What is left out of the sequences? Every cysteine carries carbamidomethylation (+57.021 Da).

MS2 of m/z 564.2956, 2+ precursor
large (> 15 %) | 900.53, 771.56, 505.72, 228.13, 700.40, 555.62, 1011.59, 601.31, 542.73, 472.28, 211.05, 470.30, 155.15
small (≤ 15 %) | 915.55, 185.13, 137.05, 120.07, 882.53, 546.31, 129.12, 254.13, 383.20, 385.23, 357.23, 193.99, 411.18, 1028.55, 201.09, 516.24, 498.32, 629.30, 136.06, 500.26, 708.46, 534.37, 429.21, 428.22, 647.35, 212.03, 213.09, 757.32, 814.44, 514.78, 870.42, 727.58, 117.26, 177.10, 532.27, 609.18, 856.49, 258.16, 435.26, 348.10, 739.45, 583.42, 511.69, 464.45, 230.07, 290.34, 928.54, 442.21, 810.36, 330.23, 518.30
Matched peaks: 155.15: y1 +K[Label:13C(6)15N(2)], 254.13: y2 +V, 385.23: y3 +M, 472.28: y4 +S, 601.31: y5 +E, 700.40: y6 +V, 771.56: y7 +A, 900.53: y8 +E, 1028.55: y9 +Q, 514.78: y9^2+, 228.13: b2 +VQ, 357.23: b3 +E, 428.22: b4 +A, 137.05: y1-18, 882.53: y8-18, 1011.59: y9-17, 211.05: b2-17, 411.18: b4-17, 856.49: b8-18, 555.62: p-18^2+
Match: VQEAVESMVK[Label:13C(6)15N(2)], very high, 99%
Modified residues: a heavy SILAC label on K10; Chemical formula: C41[13C]6H82N10[15N]2O17S; Calculated monoisotopic mass: 1126.5784 Da; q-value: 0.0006; Observed mass: 1126.577 Da; Residues the ladder does not order: none

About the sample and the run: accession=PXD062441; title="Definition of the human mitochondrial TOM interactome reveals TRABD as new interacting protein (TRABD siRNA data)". The material is from Homo sapiens. Experimental condition: strain: HEK293 Flp-In T-REx; material: whole cell lysate; medium: SILAC DMEM high glucose with 10% dialyzed FBS; time: 72 h after siRNA transfection; silac mix: TRABD siRNA versus non-targeting siRNA. The digesting enzyme was trypsin. How were the spectra acquired? On Orbitrap Ascend, using HCD. Fragment masses are of low resolution, good to about 0.5 m/z.